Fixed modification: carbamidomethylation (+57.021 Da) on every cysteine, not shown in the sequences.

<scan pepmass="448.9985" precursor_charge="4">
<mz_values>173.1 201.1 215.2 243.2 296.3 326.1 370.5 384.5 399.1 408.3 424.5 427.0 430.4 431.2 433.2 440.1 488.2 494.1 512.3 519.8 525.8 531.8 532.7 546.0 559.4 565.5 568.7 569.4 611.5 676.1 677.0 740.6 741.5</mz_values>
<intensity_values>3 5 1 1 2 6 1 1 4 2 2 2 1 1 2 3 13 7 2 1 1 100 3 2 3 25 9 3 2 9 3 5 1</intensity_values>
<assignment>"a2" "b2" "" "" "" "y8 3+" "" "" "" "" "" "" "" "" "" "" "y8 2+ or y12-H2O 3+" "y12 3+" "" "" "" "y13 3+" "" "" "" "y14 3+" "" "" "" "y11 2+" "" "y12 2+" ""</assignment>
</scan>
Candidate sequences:
- VTLEEMDAHLLPLRR, 99%
Precursor mass error: -0.9 ppm; Bonds covered: 5 of 14; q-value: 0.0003; Order not fixed by the main ion series: E5-D7, A8-R15

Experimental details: The sample under study is from Magallana gigas. Protein digestion was performed with trypsin. Fragment m/z values are accurate only to about 0.5.